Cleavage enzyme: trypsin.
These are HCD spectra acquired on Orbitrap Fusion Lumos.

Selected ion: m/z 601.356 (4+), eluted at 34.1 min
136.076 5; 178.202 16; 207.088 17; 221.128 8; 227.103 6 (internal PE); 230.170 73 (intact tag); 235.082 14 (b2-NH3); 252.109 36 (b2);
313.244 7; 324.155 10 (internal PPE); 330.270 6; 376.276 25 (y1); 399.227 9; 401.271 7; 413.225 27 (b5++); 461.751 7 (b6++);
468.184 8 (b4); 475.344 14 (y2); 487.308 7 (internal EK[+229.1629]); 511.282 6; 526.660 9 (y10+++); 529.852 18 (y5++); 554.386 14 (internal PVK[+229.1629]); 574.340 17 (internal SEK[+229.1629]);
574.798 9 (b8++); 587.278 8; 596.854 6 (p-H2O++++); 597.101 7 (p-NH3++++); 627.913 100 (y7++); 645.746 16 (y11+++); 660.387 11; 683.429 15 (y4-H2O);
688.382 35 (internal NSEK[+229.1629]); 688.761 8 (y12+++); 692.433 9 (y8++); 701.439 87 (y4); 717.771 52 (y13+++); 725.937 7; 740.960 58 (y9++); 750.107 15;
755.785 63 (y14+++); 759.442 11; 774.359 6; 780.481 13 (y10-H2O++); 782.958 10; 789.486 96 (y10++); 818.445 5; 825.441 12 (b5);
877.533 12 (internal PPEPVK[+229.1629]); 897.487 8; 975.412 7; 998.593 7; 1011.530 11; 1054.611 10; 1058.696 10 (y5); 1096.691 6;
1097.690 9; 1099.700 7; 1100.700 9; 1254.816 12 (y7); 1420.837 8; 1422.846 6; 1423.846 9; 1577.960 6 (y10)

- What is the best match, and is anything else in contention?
  - HNSEK[+229.1629]PPEPVK[+229.1629]PEVK[+229.1629] (firm, 99%)